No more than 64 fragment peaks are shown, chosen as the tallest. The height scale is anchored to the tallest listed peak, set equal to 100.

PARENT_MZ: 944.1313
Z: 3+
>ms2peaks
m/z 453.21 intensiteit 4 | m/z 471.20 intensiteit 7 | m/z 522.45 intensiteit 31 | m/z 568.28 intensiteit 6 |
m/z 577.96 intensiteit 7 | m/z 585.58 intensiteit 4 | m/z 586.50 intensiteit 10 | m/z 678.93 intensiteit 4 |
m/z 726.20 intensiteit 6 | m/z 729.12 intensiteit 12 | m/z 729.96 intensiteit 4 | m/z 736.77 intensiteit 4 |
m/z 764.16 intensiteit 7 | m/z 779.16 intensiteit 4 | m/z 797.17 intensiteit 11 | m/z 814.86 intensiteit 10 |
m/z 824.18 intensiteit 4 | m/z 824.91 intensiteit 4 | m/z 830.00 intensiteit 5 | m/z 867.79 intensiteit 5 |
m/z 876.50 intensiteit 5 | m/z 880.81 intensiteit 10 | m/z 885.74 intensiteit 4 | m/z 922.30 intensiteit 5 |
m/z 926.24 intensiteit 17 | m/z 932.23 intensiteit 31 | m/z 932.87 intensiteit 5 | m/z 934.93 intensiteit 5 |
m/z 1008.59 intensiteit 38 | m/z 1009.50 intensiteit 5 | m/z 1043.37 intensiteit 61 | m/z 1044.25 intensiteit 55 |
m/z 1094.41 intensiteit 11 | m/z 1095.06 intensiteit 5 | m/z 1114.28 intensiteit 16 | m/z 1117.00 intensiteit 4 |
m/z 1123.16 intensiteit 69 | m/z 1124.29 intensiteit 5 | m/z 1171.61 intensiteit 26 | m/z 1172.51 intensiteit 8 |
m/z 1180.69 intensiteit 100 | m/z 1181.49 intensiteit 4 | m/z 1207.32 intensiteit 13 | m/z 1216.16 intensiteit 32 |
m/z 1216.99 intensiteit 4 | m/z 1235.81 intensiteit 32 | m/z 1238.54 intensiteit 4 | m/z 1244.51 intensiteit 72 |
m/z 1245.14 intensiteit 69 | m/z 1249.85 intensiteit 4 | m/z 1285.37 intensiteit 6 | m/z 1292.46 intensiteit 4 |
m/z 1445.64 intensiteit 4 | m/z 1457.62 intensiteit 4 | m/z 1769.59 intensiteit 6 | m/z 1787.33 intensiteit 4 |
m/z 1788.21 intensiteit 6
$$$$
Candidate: DGGLGADGTATSSLAVTAIEPPLDHLAGSH
Estimated probability: 90%
Other candidates: none
Modifications: none
Theoretical neutral mass: 2829.3781 Da
Intensity explained: 65%
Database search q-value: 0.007
From protein: Two-component response regulator-like APRR1 (APRR1, Q9LKL2)
Residues the ladder does not order: D1-L4, T9-A10, T11-L14, T17-E20, P21-H30
Fragment assignments: 453.21 = b_6-H2O, 471.20 = b_6, 522.45 = y_10^2, 568.28 = b_7-H2O, 586.50 = y_11^2 or b_7, 726.20 = b_9-H2O, 729.12 = b_17-H2O^2 or y_14^2, 779.16 = y_15^2, 797.17 = b_10-H2O, 814.86 = y_16^2, 880.81 = y_28-H2O^3, 1008.59 = y_20^2, 1043.37 = y_10, 1094.41 = y_22^2, 1114.28 = y_23-H2O^2, 1123.16 = y_23^2, 1171.61 = y_24-H2O^2, 1180.69 = y_24^2, 1207.32 = y_25-H2O^2, 1216.16 = y_25^2, 1235.81 = y_26-H2O^2, 1244.51 = y_26^2, 1457.62 = y_14

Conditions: Biological source: Arabidopsis thaliana. Sample details: material: leaf; extract: anti-Myc immunoprecipitate, SDS-PAGE gel band. Digestion was done with trypsin. The instrument in this experiment was LTQ Orbitrap. Fragment masses are of low resolution, good to about 0.5 m/z.